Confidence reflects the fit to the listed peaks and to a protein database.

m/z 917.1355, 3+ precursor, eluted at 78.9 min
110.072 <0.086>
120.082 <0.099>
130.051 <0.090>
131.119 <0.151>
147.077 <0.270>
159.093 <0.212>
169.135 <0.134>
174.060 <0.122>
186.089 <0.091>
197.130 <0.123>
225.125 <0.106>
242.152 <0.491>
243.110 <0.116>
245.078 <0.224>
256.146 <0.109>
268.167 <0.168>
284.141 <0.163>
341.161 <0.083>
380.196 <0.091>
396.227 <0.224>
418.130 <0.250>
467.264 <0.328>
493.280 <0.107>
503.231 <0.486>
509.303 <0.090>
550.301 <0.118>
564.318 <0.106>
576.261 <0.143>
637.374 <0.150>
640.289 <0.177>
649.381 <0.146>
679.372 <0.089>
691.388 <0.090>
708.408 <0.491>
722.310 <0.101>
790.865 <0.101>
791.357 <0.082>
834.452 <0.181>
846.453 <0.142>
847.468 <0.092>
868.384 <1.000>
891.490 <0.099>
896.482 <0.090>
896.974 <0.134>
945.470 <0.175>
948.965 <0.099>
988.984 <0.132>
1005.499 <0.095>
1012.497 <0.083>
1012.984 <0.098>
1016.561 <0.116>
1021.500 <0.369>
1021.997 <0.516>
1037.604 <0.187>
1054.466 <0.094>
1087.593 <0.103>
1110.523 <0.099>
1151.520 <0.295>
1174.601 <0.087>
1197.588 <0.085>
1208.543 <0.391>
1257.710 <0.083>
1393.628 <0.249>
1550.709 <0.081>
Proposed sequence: LQPVAQAPPGAGLGVGQGPWPMHPAGMQ (confidence 99%)
Mods: none; Matched intensity: 70%; Bond coverage: 13 of 27; Species: Homo sapiens; Stretches of unproven order: L1-Q2, P3-Q6, P8-G12, L13-G14, G16-Q17, P21-M22, P24-M27
Peak assignments:
- y1, 147.077
- y5, 503.231
- y6, 640.289
- y8, 868.384
- y9, 1054.466
- y10, 1151.520
- y10^2+, 576.261
- y11, 1208.543
- y13, 1393.628
- y21^2+, 1021.500
- b2, 242.152
- b6, 637.374
- b7, 708.408
- b12, 1087.593
- b14, 1257.710
- y1-NH3, 130.051
- y21-NH3^2+, 1012.984
- y25-NH3^2+, 1197.588
- b2-NH3, 225.125
- b7-NH3, 691.388
- int PV-CO, 169.135
- int GQ, 186.089
- int PV, 197.130
- int GQG, 243.110
- int PW-CO, 256.146
- int PVA, 268.167
- int PW, 284.141
- int GPW, 341.161
- int PPGAG, 380.196
- int QPVA, 396.227
- int PVAQA, 467.264
- int PPGAGL, 493.280
- int PVAQAP, 564.318
- immonium H, 110.072
- immonium W, 159.093
- y21^2+ M+1, 1021.997

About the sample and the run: This one is from Homo sapiens. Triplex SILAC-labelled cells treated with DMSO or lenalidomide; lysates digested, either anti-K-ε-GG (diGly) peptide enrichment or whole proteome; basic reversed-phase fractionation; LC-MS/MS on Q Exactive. Sample conditions: extract: whole proteome; method: triplex SILAC (light/medium/heavy), basic reversed-phase fractionation, Q Exactive; silac mix: light DMSO, medium lenalidomide 1 uM, heavy lenalidomide 10 uM; fraction: 20. The fragments were produced by HCD.